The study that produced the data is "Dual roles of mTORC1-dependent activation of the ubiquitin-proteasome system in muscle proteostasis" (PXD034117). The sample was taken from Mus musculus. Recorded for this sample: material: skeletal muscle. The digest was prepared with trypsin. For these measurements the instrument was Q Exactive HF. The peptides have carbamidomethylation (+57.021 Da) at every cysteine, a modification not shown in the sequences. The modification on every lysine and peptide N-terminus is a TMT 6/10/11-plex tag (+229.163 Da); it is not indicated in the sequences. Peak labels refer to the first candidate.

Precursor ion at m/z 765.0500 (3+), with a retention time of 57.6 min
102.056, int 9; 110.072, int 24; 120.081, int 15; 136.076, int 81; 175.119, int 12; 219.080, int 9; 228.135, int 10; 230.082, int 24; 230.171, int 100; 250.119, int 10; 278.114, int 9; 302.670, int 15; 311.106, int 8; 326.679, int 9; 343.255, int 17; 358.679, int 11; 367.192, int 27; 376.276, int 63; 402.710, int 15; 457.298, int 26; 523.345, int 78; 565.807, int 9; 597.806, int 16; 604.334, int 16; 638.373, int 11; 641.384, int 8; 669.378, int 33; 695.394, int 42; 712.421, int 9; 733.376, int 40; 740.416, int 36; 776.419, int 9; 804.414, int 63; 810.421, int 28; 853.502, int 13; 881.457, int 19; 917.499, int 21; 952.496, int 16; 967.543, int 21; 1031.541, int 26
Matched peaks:
376.276: y1
523.345: y2
638.373: y3
695.394: y4
810.421: y5
881.457: y6
952.496: y7
343.255: b1
457.298: b2
604.334: b3
733.376: b4
804.414: b5
917.499: b6
1031.541: b7
669.378: b4-CH4SO
740.416: b5-CH4SO
853.502: b6-CH4SO
967.543: b7-CH4SO
776.419: a5
219.080: int M[Oxidation]A
228.135: int IN
250.119: int NY-CO
278.114: int NY
311.106: int YM[Oxidation]
102.056: imm(E)
120.081: imm(F)
136.076: imm(Y)
230.171: whole tag
Proposed sequence: LNM[Oxidation]EAINYM[Oxidation]AADGDFK, 0.99
Mods: oxidation on M3 and oxidation on M9 | Elemental formula: C94[13C]8H159N21[15N]2O32S2 | Theoretical neutral mass: 2292.1172 Da | Error: +4.8 ppm | Cleavages seen: 14 of 15 | Source protein: Galectin-1 (Lgals1, P16045) | Protein positions: 113-128 | Protein's organism: Mus musculus | Neutral mass: 2292.128 Da